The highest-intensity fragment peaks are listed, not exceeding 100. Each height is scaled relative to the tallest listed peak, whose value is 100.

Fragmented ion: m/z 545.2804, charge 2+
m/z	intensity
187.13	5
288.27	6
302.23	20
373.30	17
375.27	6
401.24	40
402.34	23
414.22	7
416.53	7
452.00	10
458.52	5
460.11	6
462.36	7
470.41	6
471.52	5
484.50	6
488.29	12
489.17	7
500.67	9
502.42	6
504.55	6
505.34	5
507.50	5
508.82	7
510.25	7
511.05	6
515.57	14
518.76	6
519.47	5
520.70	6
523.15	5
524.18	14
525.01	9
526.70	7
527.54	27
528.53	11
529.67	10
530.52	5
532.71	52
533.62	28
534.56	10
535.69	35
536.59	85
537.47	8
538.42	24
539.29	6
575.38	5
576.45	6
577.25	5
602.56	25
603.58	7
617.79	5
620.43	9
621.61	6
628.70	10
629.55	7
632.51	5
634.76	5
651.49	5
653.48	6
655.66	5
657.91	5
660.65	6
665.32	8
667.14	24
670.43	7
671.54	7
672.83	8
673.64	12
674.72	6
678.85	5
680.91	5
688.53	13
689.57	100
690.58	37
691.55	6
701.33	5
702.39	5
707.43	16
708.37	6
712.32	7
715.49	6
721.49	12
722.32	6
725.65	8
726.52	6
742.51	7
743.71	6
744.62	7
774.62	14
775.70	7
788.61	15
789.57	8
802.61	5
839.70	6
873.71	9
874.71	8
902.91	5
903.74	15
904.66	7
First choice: DADVSSLNLR, confident, 99%
Modified residues: none
Theoretical neutral mass: 1088.5462 Da
Explained intensity: 39%
Cleavages seen: 7 of 9
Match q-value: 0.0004
Order not shown by the fragments: D1-A2, L9-R10
Identified fragments: y2 at 288.27; y4 at 515.57; y5 at 602.56; y6 at 689.57; y7 at 788.61; y8 at 903.74; b2 at 187.13; b3 at 302.23; b4 at 401.24; b5 at 488.29; b6 at 575.38; b7 at 688.53; b8 at 802.61; b5-H2O at 470.41; b7-H2O at 670.43; a4 at 373.30; prec-H2O 2+ at 536.59; y5 isotope at 603.58; y6 isotope at 690.58; y7 isotope at 789.57; y8 isotope at 904.66

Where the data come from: In terms of species, the sample is from Selaginella moellendorffii. Experimental condition: run type: fraction series; material: green tissue; extract: native protein extract, size exclusion chromatography; fraction: SEC fraction 23. Enzyme used for proteolysis: trypsin. The mass spectrometer used for acquisition was Orbitrap Fusion Lumos. Fragment masses are of low resolution, good to about 0.5 m/z.